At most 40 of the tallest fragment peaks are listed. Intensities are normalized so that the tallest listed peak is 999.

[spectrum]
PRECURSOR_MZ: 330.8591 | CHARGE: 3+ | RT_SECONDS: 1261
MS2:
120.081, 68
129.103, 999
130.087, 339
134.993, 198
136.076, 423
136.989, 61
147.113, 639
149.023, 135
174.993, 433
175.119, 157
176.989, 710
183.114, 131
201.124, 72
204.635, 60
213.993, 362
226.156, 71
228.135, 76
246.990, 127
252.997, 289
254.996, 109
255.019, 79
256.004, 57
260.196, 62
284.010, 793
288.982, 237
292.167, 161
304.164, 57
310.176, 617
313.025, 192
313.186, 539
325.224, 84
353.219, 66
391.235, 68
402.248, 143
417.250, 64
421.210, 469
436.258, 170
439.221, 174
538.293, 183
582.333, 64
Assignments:
129.103 y1-H2O
130.087 y1-NH3
136.076 immonium Y
147.113 y1
226.156 b2
292.167 y2-H2O
310.176 y2
325.224 b3
421.210 y3-H2O
436.258 b4-NH3
439.221 y3
538.293 y4
ID: PKVQVEYK - 99%
Mods: none | Elemental formula: C46H75N11O13 | Monoisotopic mass: 989.5546 Da | Stretches of unproven order: P1-K2

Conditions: Organism: Homo sapiens. The digesting enzyme was trypsin. Fragmentation | HCD.